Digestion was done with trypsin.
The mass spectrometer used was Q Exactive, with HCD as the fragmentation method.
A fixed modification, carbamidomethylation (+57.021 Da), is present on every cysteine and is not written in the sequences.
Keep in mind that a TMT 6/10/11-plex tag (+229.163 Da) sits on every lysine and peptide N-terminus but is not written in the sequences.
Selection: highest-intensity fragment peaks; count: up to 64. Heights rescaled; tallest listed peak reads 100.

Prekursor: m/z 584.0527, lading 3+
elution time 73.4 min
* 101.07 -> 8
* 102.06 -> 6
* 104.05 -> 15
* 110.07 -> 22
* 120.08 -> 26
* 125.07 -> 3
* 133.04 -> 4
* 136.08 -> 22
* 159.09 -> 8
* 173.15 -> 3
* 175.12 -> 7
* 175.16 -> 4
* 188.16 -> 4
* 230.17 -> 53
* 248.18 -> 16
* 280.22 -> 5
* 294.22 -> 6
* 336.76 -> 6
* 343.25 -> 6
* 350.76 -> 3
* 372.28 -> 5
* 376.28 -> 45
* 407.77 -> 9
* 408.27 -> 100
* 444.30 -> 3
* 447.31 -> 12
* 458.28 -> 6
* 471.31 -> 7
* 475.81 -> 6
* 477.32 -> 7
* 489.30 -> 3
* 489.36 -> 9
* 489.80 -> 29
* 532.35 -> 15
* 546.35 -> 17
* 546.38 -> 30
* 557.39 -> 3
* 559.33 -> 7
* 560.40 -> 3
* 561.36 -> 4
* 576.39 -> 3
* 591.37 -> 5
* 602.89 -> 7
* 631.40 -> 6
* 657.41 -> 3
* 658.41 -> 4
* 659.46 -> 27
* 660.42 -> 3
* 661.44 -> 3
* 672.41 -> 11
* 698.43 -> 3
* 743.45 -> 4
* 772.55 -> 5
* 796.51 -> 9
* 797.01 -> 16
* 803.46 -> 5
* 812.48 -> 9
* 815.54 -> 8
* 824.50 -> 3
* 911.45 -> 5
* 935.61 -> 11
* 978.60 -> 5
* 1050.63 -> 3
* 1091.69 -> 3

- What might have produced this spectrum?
  KLDYILGLK - 0.99

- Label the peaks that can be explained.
  136.08 (Imm-Y), 230.17 (intact tag), 294.22 (b1++), 350.76 (b2++), 376.28 (y1), 408.27 (b3++), 489.36 (y2), 489.80 (b4++), 546.35 (b5++), 546.38 (y3), 602.89 (b6++), 631.40 (b7++), 659.46 (y4), 772.55 (y5), 815.54 (b3), 935.61 (y6), 978.60 (b4), 1050.63 (y7), 1091.69 (b5)

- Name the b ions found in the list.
  b1, b2, b3, b4, b5, b6 and b7.

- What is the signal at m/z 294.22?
  The peak at m/z 294.22 is assigned to b1++, which represents the first residue (K), charge 2+.

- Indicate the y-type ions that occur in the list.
  y1, y2, y3, y4, y5, y6 and y7.

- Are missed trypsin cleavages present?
  The number of missed sites is 1: after K1.